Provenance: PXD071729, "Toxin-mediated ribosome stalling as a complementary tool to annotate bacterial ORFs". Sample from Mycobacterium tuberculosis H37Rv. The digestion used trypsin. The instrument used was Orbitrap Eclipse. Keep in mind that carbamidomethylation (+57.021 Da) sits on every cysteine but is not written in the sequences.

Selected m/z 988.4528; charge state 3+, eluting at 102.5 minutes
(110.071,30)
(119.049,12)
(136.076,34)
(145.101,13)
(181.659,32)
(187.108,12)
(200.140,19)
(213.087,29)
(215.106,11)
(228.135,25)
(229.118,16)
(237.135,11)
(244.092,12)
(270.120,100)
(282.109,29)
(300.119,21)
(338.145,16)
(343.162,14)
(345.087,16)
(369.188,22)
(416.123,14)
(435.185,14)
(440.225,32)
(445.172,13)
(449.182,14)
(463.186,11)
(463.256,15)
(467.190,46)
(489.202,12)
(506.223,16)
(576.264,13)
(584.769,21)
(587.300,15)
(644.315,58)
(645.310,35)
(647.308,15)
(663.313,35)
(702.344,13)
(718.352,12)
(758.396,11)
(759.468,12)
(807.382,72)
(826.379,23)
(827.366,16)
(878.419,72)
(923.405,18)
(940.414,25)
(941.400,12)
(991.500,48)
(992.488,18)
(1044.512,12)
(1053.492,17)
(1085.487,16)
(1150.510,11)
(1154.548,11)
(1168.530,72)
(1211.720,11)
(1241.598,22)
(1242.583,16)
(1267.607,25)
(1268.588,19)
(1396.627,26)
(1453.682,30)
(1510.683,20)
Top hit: EAHEPVYNLDVENPDSYLAYGFAVHN 99%
Calculated mass: 2962.3410 Da
Mass error: -1.5 ppm
Intensity explained: 79%
Species: Mycobacterium tuberculosis
Neutral mass: 2962.337 Da
Termini: one end was not made by the enzyme
Order taken from the database: E1-H3, P5-V6, P14-D15, H25-N26
Fragment annotation: 270.120 [y2+]; 807.382 [y7+]; 1168.530 [b10+]; 878.419 [y8+]; 644.315 [y6+]; 991.500 [y9+]; 467.190 [b4+]; 645.310 [b6-H2O+]; 663.313 [b6+]; 136.076 [immonium Y]; 440.225 [y4+]; 110.071 [immonium H]; 1453.682 [y13+]; 282.109 [int PDS-H2O]; 213.087 [int PD]; 1396.627 [b12+]; 940.414 [b8+]; 1267.607 [b11+]; 228.135 [int NL]; 826.379 [b7+]; 369.188 [y3+]; 1241.598 [y11+]; 584.769 [b10++]; 300.119 [int PDS]; 1510.683 [b13+]; 200.140 [int NL-CO]; 923.405 [b8-NH3+]; 1053.492 [b9+]; 506.223 [int YNLD]; 229.118 [int LD]; 338.145 [b3+]; 647.308 [int PDSYLA]; 587.300 [y5+]; 449.182 [b4-H2O+]; 343.162 [int NLD]; 702.344 [int PVYNLD]; 576.264 [b10-NH3++]; 244.092 [int EN]; 1150.510 [b10-H2O+]; 1154.548 [y10+]; 463.186 [int PDSY]; 237.135 [int VH]